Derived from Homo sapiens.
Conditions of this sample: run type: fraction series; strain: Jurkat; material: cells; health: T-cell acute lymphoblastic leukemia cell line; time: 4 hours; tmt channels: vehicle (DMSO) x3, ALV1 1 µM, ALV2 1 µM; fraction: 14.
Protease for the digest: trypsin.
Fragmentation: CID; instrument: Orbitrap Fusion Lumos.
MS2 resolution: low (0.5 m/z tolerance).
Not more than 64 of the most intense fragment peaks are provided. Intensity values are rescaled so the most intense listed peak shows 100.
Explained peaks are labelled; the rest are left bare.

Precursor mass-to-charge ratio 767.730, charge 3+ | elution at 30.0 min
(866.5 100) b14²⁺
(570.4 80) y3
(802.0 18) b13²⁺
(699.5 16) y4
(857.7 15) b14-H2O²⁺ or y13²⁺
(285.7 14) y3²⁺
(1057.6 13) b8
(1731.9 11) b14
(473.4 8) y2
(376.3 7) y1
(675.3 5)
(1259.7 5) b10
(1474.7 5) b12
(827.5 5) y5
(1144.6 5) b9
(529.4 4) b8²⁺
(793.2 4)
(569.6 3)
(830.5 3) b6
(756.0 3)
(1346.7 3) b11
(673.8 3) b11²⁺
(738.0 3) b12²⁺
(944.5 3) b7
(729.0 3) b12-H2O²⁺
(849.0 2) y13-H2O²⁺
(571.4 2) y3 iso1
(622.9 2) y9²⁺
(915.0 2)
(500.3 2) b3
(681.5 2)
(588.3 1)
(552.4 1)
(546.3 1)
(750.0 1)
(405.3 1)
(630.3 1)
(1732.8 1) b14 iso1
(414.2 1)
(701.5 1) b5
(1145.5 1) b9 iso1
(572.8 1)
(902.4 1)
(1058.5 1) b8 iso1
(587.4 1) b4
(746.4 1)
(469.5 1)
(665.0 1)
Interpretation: (+229.16)-AAQSNENLSDSQQEPPK(+229.16)
Conf.: firm, 99%
Next best: none
Modifications: a TMT 6/10/11-plex tag on the N-terminus and a TMT 6/10/11-plex tag on K17; Elemental formula: C90[13C]8H159N25[15N]2O36; Calculated monoisotopic mass: 2300.1650 Da; Backbone bonds with an ion: 14 of 16; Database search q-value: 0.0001; Neutral mass: 2300.168 Da